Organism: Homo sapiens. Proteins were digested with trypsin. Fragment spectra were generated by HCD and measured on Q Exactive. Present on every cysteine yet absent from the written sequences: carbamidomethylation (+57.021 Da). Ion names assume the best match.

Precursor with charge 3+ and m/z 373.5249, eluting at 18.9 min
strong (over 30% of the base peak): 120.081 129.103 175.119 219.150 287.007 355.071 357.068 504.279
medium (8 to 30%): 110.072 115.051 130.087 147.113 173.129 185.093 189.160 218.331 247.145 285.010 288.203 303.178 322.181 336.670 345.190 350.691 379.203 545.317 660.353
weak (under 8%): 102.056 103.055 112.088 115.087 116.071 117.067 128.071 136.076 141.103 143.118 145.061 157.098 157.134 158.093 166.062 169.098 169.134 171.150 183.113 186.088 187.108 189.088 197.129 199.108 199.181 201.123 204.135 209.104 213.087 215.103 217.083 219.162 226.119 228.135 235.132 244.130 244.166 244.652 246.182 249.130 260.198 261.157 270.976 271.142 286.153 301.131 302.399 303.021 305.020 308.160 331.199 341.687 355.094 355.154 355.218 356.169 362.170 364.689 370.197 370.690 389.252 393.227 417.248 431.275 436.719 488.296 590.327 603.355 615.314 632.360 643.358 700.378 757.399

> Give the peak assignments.
175.12 is y1 +R, 303.18 is y2 +Q, 545.32 is y3 +K(gg), 757.40 is y5 +PD, 379.20 is y5^2+, 436.72 is y6^2+ +D, 247.15 is b2 +FV, 362.17 is b3 +D, 158.09 is y1-NH3, 286.15 is y2-NH3, 370.20 is y5-H2O^2+, 370.69 is y5-NH3^2+, 219.15 is a2, 112.09 is imm R-NH3, 120.08 is imm F

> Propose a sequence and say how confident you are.
  FVDPDK(gg)QR - secure

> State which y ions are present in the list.
y1, y2, y3, y5 and y6.

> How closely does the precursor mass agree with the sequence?
The theoretical value, m/z 373.5245, yields a relative error of +1.1 ppm.